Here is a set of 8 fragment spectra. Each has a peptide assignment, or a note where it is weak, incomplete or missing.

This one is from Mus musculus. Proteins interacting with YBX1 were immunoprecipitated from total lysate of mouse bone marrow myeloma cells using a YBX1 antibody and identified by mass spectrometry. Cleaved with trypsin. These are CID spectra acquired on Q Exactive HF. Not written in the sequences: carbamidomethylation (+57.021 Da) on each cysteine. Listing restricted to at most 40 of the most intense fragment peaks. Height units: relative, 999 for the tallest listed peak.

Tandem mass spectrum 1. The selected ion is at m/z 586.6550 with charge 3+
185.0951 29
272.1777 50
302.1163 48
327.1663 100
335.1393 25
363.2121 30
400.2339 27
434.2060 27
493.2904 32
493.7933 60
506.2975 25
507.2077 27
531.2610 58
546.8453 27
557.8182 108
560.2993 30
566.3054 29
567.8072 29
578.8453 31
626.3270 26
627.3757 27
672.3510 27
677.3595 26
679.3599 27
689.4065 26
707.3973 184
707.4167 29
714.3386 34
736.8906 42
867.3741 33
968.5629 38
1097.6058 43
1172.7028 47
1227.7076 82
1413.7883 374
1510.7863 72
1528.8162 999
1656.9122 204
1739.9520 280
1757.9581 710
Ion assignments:
1528.8162	y12
1757.9581	precursor
1413.7883	y11
1656.9122	y13
707.3973	y11^2+
557.8182	y9^2+
327.1663	b3-18
1227.7076	y10
531.2610	b4
302.1163	int(DW)
1097.6058	y9-17
968.5629	y8-17
493.2904	y8^2+
626.3270	b5-18
Interpretation: TKDWLEGLREELLR
Reliability: fairly confident, 90%
Matched intensity: 73%
Bond coverage: 6 of 13
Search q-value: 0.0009
Neutral mass: 1756.943 Da
Stretches of unproven order: G7-R14

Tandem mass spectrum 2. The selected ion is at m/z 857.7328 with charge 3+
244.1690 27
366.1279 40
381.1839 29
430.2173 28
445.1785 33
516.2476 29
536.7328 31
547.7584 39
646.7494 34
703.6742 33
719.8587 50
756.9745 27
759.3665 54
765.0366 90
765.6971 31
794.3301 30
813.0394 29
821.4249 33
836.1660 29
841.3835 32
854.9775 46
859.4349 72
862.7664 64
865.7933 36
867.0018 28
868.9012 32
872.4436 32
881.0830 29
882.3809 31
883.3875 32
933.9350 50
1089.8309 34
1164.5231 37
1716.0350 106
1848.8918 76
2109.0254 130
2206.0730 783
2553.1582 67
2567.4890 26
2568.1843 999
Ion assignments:
2206.0730	y20
2109.0254	y19
765.0366	y21^3+
1848.8918	y17
719.8587	y13-18^2+
366.1279	b3
1164.5231	b21^2+
445.1785	b4-18
794.3301	b7
516.2476	int(PYAPS)
244.1690	y2
Interpretation: DYSPPYAPSHQQYSSSHNAPLPK
Reliability: tentative, 60%
Runners-up: another sequence or form (tentative, 40%)
Neutral mass: 2570.177 Da

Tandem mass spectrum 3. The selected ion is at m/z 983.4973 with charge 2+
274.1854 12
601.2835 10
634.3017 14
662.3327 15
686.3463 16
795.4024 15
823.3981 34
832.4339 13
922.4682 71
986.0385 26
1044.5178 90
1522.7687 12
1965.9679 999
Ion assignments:
1965.9679	precursor
1044.5178	y9
922.4682	b9
823.3981	b8
686.3463	b7
795.4024	a8
662.3327	y5
832.4339	y7
274.1854	y2
1522.7687	y13
Interpretation: GAVSELEHVPDAVLCDVR
Reliability: fairly confident, 90%
Matched intensity: 96%
Bond coverage: 7 of 17
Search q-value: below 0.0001
Neutral mass: 1964.980 Da
Stretches of unproven order: G1-E5, L6-E7, P10-D11, A12-V13, L14-D16, V17-R18

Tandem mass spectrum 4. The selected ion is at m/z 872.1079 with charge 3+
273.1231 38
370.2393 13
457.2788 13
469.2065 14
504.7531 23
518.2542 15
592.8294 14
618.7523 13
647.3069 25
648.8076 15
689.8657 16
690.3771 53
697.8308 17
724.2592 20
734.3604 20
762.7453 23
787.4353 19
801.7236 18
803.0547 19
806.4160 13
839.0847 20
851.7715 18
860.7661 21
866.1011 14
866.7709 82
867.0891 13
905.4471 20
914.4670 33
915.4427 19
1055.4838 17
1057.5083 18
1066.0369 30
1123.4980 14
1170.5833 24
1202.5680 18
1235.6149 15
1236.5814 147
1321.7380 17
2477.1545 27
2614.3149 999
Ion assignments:
2614.3149	precursor
1236.5814	y11
647.3069	y12^2+
1170.5833	b24^2+
905.4471	y18-18^2+
839.0847	y25^3+
787.4353	b8
697.8308	y13^2+
689.8657	b15^2+
866.1011	precursor-18^3+
Interpretation: VLGQSSSKPPPAATGPPPSNHCATQK
Reliability: tentative, 60%
Runners-up: another sequence or form (tentative, 40%)
Neutral mass: 2613.302 Da

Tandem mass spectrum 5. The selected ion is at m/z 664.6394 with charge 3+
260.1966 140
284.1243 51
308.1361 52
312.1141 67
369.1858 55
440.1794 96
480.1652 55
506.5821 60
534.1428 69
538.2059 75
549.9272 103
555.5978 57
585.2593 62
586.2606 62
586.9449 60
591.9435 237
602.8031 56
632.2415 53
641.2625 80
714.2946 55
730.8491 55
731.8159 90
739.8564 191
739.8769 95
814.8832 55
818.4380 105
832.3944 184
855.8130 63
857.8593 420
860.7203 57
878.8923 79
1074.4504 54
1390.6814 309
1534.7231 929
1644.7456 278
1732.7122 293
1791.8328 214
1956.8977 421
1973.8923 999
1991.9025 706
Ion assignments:
1534.7231	y14
1991.9025	precursor
857.8593	b16-18^2+
1390.6814	y12
1732.7122	b16
1644.7456	y15-18
1791.8328	y16
260.1966	y2
818.4380	y7
440.1794	b4-18
641.2625	b7-18
312.1141	b3-18
602.8031	y10^2+
730.8491	y13-17^2+
Interpretation: EAEQGSGEEKEEKEGDLK
Reliability: fairly confident, 90%
Matched intensity: 52%
Bond coverage: 6 of 17
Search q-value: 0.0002
Neutral mass: 1990.896 Da
Stretches of unproven order: E1-A2, E3-Q4, G5-S6, G7-E8, E9-E11, E12-D16, L17-K18

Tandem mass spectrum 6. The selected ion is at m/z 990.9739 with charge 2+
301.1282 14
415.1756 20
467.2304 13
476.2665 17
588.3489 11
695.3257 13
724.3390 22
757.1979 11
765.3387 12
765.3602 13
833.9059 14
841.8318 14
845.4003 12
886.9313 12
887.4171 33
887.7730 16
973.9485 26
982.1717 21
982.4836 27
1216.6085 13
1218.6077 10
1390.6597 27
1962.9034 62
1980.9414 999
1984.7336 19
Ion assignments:
1980.9414	precursor
415.1756	b3
301.1282	b2
1216.6085	y11
765.3387	b7
588.3489	y5
Interpretation: HYNHAAANQNSNAISNVR
Reliability: tentative, 60%
Runners-up: another sequence or form (tentative, 40%)
Neutral mass: 1979.933 Da

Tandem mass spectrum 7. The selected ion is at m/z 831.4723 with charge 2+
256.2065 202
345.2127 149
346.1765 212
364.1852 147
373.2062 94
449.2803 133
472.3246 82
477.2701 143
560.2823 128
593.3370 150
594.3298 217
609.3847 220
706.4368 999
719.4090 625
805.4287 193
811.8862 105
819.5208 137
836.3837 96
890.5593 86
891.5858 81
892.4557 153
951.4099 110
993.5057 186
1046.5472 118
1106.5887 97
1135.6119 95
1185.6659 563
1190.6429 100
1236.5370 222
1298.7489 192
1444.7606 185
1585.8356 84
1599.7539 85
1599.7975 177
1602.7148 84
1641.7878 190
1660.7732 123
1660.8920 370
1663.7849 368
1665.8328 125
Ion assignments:
719.4090	y6
1185.6659	y10
346.1765	b3-18
1298.7489	y11
593.3370	y10^2+
364.1852	b3
477.2701	b4
Interpretation: YTVLPQQIPSFLQK
Reliability: tentative, 60%
Runners-up: another sequence or form (tentative, 40%)
Neutral mass: 1660.930 Da

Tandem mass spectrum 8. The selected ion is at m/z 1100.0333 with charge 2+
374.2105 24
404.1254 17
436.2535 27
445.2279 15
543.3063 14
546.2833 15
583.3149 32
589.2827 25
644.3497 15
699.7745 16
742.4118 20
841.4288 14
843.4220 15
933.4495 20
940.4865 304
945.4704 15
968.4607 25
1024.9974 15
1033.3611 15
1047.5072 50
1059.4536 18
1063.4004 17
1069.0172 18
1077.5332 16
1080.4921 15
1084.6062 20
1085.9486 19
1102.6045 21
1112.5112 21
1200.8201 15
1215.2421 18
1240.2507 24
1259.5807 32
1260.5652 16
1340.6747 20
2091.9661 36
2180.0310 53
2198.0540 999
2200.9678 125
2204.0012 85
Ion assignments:
940.4865	y9
1047.5072	y20-18^2+
1259.5807	b12
589.2827	b6
1112.5112	b11
933.4495	y18-18^2+
Interpretation: SLDTTASTTAYFPPGATLNDR
Reliability: fairly confident, 90%
Matched intensity: 20%
Bond coverage: 3 of 20
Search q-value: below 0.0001
Neutral mass: 2198.052 Da
Stretches of unproven order: S1-A6, S7-Y11, P13-R21